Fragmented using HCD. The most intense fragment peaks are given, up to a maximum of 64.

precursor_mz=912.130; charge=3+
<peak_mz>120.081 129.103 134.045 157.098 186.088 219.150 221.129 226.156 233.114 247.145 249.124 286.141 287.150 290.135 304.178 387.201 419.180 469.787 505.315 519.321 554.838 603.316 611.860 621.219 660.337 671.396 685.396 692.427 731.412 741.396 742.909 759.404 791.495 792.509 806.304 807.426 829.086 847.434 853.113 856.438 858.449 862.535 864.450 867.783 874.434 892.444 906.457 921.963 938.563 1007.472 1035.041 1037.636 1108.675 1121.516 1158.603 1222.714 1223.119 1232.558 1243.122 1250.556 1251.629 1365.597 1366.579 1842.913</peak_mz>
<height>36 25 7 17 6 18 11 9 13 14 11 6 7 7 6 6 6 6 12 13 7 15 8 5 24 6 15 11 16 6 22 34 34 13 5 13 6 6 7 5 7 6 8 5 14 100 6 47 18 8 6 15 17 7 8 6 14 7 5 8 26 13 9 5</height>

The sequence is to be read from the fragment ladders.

A precursor at m/z 912.130 with charge 3+ means a neutral mass of 2733.368 Da.

y series read C-terminus first; origin at water plus a proton (19.018):
y1 134.045: +115.027 = D
y2 233.114: +99.069 = V
y3 290.135: +57.021 = G
y4 419.180: +129.045 = E
y ion 892.444: +473.264 = an unresolved gap
y ion 1007.472: +115.028 = D
y ion 1121.516: +114.044 = N
y ion 1250.556: +129.040 = E
y ion 1365.597: +115.041 = D
Subtract the last y ion from the whole peptide (MH+): 1368.78 = an unresolved gap

With a proton (1.007) as the starting point, the b ladder from the N-terminus reads:
b2 304.178: +303.171 = possibly F + R (order not shown)
b ion 692.427: +388.249 = an unresolved gap
b ion 791.495: +99.068 = V
b ion 938.563: +147.068 = F
b ion 1037.636: +99.073 = V
b ion 1108.675: +71.039 = A
b ion 1222.714: +114.039 = N
b ion 1842.913: +620.199 = an unresolved gap

Between the cleavages of b 1222.714 and y 1365.597, by the precursor mass: 147.07 = F

These steps get as far as [gap 303.171][gap 388.249]VFVANFDEND[gap 473.264]EGVD, leaving the gaps open.

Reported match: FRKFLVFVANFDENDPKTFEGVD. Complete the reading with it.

303.171: FR, 303.170 by calculation
388.249: KFL, 388.247 by calculation
473.264: PKTF, 473.264 by calculation
The peptide's calculated mass is 2733.344 Da.

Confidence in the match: strong, 90%
Labelled peaks:
- 892.444: y8
- 921.963: b15++
- 120.081: immonium F
- 791.495: b6
- 1251.629: b21++
- 129.103: int GV-CO
- 660.337: int PKTFEG
- 742.909: b12++
- 938.563: b7
- 219.150: int VF-CO
- 157.098: int GV
- 1108.675: b9
- 1037.636: b8
- 603.316: int PKTFE
- 685.396: b11++
- 874.434: y8-H2O
- 247.145: int VF
- 1223.119: b20++
- 1365.597: y12
- 807.426: b13++
- 233.114: y2
- 519.321: b8++
- 692.427: b5
- 221.129: int TF-CO
- 249.124: int TF
- 226.156: int PK
- 864.450: b14++
- 611.860: b10++
- 1158.603: b19++
- 1007.472: y9
- 1250.556: y11
- 1121.516: y10
- 290.135: y3
- 1232.558: y11-H2O
- 287.150: b2-NH3
- 554.838: b9++
- 134.045: y1
- 906.457: parent-NH3+++
- 469.787: b7++
- 1222.714: b10
- 286.141: int EGV
- 186.088: int AN
- 419.180: y4
- 304.178: b2
- 1243.122: b21-NH3++
- 1842.913: b15